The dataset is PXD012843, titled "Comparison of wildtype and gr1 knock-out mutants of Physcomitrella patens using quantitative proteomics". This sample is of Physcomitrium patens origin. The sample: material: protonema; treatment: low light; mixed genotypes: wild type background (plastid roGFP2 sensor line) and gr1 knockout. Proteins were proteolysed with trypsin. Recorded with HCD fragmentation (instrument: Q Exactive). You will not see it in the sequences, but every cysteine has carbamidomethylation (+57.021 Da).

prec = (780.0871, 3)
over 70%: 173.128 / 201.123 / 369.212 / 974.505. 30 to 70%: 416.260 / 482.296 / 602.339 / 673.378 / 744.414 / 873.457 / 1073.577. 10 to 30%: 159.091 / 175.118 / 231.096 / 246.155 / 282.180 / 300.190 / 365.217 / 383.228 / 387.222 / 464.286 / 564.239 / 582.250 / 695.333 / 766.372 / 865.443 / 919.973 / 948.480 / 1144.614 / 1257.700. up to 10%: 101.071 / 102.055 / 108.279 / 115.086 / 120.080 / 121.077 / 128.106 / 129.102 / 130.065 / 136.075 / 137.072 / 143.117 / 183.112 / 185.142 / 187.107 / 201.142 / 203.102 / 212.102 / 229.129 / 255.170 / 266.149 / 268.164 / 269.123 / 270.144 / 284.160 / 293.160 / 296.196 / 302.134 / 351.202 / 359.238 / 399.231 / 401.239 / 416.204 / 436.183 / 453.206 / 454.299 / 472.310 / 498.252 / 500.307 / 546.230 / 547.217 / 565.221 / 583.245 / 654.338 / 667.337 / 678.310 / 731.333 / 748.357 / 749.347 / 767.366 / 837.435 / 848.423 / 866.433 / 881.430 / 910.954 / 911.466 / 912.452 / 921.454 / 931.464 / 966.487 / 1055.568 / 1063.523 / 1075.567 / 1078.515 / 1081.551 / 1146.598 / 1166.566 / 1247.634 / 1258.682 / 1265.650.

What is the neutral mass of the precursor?
In daltons, 2337.239, from (m/z − 1.00728) × 3.

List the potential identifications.
TVVSIPNGPSELAVTEAAWGLAR (near certain)

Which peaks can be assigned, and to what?
b2 (201.12); a2 (173.13); y9 (974.51); b4-H2O (369.21); y4 (416.26); y7 (744.41); y5 (602.34); y6 (673.38); y8 (873.46); y10 (1073.58); b5-H2O (482.30); y11 (1144.61); b3 (300.19); y18 2+ (919.97); y1 (175.12); b4 (387.22); y2 (246.16); imm. W (159.09); internal PNGPSE (582.25); b3-H2O (282.18); internal TE (231.10); y12 (1257.70); internal PN (212.10); y3 (359.24); internal VS (187.11); b5 (500.31); internal TEA (302.13); y18-NH3 2+ (911.47); b2-H2O (183.11); imm. E (102.06); internal PNG (269.12); internal TE-CO (203.10); b11 (1081.55); a5 (472.31); internal PNGPS (453.21); y2-NH3 (229.13); y4-NH3 (399.23); y5-NH3 2+ (293.16); y10-H2O (1055.57); internal PSELA (498.25)

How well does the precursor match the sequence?
Computed m/z 780.0849, giving +2.8 ppm error.

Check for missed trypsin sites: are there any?
No missed sites.

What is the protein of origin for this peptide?
Fructose-bisphosphate aldolase (LOC112279073, A0A2K1L1Z3), residues 183 to 205 (shared; other genes: 2).

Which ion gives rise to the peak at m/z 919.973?
For m/z 919.973, the assignment is y18 2+: the last 18 residues (PNGPSELAVTEAAWGLAR), charge 2+.